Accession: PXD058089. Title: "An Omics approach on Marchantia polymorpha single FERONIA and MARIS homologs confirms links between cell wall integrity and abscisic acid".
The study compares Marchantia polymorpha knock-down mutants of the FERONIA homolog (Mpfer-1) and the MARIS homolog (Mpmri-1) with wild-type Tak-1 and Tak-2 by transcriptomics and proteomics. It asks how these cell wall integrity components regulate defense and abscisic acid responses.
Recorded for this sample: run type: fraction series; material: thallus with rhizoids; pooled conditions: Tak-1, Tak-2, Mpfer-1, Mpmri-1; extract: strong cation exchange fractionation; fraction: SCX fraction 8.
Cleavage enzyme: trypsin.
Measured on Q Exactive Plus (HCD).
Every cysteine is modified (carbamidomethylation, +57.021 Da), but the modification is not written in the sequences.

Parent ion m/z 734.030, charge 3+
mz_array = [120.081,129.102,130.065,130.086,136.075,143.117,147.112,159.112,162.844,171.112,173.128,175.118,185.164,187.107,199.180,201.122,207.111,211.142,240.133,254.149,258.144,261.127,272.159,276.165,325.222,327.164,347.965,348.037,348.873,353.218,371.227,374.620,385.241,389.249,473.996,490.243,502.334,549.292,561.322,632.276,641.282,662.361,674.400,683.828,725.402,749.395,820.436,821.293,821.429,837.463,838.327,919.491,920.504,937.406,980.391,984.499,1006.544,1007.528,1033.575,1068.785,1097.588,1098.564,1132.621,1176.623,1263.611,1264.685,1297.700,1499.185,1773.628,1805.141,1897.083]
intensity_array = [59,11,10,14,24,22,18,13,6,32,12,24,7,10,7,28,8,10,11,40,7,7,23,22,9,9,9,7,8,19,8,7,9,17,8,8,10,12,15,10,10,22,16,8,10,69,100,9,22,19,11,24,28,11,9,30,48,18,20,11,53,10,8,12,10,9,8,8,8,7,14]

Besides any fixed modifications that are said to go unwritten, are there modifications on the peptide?
No, none.

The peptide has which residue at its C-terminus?
Arginine, written R.

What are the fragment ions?
  175.118 y1
  276.165 y2
  389.249 y3
  502.334 y4
  662.361 y5
  749.395 y6
  820.436 y7
  919.491 y8
  1006.544 y9
  1176.623 y11
  838.327 b8
  937.406 b9
  240.133 int(AVS-H2O)
  258.144 int(AVS)
  371.227 int(LSVA)
  120.081 imm. F

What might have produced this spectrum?
FGFDDANAVSGLSVASCLLTR (99%)

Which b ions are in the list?
b8 and b9.

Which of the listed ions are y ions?
y1, y2, y3, y4, y5, y6, y7, y8, y9 and y11.

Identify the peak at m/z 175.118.
The ion observed at m/z 175.118 is y1. It represents the last residue (R), charge 1+.

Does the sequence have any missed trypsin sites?
Missed cleavages: none.